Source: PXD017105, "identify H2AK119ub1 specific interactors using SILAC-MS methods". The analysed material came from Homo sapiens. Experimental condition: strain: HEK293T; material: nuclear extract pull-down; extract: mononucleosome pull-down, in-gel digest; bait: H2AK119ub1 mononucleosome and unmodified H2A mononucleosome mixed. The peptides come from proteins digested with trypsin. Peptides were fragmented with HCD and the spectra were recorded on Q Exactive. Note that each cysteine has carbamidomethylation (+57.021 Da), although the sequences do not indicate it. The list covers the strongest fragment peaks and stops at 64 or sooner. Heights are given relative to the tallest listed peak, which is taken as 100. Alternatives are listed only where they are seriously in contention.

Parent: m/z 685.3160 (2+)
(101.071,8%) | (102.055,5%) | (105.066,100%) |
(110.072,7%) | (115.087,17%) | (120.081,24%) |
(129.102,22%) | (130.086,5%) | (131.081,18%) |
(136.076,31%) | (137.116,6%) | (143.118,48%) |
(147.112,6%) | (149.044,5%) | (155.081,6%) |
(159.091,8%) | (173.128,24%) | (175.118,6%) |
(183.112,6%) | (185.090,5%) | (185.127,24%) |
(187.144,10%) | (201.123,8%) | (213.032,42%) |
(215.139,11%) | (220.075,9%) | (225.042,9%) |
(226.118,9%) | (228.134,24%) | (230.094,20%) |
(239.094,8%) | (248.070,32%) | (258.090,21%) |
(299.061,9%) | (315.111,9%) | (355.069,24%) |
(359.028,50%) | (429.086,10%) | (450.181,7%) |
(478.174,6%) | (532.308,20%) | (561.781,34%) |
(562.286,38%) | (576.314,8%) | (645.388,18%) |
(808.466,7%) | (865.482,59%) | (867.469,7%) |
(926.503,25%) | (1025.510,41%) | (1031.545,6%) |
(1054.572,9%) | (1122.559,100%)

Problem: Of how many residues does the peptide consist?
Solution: The peptide is 11 residues long.

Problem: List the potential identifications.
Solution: SCPCGYIFISR(+10), 99%

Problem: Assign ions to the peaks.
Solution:
m/z 185.127: y1+
m/z 532.308: y4+
m/z 645.388: y5+
m/z 808.466: y6+
m/z 865.482: y7+
m/z 1025.510: y8+
m/z 1122.559: y9+
m/z 561.781: y9++
m/z 248.070: b2+
m/z 220.075: a2+
m/z 315.111: internal PCG
m/z 478.174: internal PCGY
m/z 120.081: immonium F
m/z 136.076: immonium Y
m/z 562.286: y9++ iso1